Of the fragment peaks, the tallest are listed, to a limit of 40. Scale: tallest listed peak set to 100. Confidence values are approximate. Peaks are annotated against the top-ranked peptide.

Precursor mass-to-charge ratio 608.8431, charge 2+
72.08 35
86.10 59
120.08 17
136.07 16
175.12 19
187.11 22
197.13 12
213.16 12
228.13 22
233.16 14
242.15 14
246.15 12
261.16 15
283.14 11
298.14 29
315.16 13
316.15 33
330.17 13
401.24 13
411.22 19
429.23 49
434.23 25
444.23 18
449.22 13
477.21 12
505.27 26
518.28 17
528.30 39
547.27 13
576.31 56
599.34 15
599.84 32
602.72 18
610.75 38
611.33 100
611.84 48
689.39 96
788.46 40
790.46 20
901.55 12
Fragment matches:
y1: 175.12
y2: 246.15
y4: 434.23
y5: 505.27
y6: 576.31
y7: 689.39
y8: 788.46
y9: 901.55
b2: 187.11
b3: 316.15
b4: 429.23
b5: 528.30
b3-H2O: 298.14
b4-H2O: 411.22
a4: 401.24
p-H2O^2: 599.84
internal IV: 213.16
internal SEI: 330.17
immonium V: 72.08
immonium L/I: 86.10
Proposed peptide: VSEIVLAASTAR
Confidence: 0.99
Next best: -
Formula: C52H93N15O18
Backbone bonds with an ion: 9 of 11
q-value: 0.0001
Protein match: Fimbrial protein ecpC (ecpC, G4T4D3)
Protein positions: 44-55
Protein's organism: Methylotuvimicrobium alcaliphilum
Observed mass: 1215.672 Da

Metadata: This sample is of Methylotuvimicrobium alcaliphilum 20Z origin. Sample conditions: material: cells; medium: Pi medium with methane. Peptides were generated by digestion with trypsin. Spectra were acquired on 6550 iFunnel Q-TOF LC/MS.